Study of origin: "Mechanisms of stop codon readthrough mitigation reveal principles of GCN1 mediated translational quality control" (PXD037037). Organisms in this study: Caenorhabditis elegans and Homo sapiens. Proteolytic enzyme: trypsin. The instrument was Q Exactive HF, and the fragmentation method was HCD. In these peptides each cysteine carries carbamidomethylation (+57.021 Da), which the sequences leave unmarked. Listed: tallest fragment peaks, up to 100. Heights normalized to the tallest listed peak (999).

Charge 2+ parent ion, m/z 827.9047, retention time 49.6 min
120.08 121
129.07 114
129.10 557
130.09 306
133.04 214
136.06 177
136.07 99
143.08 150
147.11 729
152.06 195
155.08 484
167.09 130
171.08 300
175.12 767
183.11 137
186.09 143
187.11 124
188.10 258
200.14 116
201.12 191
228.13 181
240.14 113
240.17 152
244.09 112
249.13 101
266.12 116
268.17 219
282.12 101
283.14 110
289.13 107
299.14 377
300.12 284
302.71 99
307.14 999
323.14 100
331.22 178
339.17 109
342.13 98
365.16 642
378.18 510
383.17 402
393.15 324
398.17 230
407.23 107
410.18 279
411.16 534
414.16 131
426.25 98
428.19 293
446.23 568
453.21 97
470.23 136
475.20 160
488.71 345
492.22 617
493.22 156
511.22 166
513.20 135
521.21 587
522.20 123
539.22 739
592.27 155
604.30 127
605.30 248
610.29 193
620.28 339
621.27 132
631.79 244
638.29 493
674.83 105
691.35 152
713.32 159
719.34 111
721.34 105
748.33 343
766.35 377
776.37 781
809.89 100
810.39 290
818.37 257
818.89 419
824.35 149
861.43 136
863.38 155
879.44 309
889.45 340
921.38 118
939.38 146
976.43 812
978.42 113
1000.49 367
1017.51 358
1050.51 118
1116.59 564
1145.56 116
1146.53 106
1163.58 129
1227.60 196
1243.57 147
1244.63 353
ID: ESGHQVQIGNINACK [confident]
Error: +3.3 ppm | Matched intensity: 56% | Protein match: T-complex protein 1 subunit gamma (cct-3, Q9N4J8) | Residues: 19-33 | Organism: Caenorhabditis elegans | Observed mass: 1653.795 Da
Annotated peaks: 147.11 is y1 | 307.14 is y2 | 378.18 is y3 | 492.22 is y4 | 605.30 is y5 | 719.34 is y6 | 776.37 is y7 | 889.45 is y8 | 1017.51 is y9 | 1116.59 is y10 | 1244.63 is y11 | 691.35 is y12(2+) | 411.16 is b4 | 539.22 is b5 | 638.29 is b6 | 766.35 is b7 | 879.44 is b8 | 1050.51 is b10 | 1163.58 is b11 | 674.83 is b13(2+) | 129.10 is y1-18 | 130.09 is y1-17 | 289.13 is y2-18 | 475.20 is y4-17 | 1000.49 is y9-17 | 1227.60 is y11-17 | 393.15 is b4-18 | 521.21 is b5-18 | 522.20 is b5-17 | 620.28 is b6-18 | 621.27 is b6-17 | 748.33 is b7-18 | 861.43 is b8-18 | 1145.56 is b11-18 | 383.17 is a4 | 511.22 is a5 | 610.29 is a6 | 818.89 is precursor-18(2+) | 186.09 is internal NA | 200.14 is internal QV-28 | 228.13 is internal QV | 266.12 is internal HQ | 282.12 is internal SGH | 410.18 is internal SGHQ | 133.04 is imm(C(cam))